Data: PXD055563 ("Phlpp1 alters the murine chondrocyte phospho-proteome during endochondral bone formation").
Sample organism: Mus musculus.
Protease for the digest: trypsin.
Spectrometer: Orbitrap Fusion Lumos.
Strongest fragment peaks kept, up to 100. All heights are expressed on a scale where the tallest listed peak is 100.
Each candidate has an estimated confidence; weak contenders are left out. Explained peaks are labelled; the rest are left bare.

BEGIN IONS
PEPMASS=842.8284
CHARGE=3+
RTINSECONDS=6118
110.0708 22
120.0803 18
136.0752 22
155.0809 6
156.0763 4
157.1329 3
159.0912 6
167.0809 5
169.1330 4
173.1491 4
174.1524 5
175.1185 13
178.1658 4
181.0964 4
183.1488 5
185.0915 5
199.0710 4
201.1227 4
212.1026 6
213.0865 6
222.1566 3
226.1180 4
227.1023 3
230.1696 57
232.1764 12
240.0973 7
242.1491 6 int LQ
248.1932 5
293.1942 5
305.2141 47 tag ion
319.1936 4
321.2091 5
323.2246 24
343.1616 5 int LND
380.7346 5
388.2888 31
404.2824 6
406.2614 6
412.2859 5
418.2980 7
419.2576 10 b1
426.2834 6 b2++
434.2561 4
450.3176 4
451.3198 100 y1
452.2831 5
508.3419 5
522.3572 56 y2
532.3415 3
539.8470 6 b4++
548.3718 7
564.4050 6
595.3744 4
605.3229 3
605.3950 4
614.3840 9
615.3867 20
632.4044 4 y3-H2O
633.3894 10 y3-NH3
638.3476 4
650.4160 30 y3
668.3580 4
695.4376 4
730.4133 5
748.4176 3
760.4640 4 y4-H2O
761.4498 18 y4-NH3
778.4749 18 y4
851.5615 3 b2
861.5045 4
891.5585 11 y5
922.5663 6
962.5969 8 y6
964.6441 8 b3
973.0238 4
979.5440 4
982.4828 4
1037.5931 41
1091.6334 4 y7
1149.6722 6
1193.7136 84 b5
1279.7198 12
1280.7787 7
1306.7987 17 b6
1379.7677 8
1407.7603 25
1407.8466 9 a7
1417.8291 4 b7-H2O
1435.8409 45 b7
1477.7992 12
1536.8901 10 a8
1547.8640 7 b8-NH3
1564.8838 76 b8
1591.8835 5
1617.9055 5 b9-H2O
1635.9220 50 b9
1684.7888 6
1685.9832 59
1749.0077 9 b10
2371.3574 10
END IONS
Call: (+304.21)-NK(+304.21)LNDLEEALQQAK(+304.21)
Chance of being right: 0.99
Other candidates: nothing close
Intensity explained: 51%; Order taken from the database: none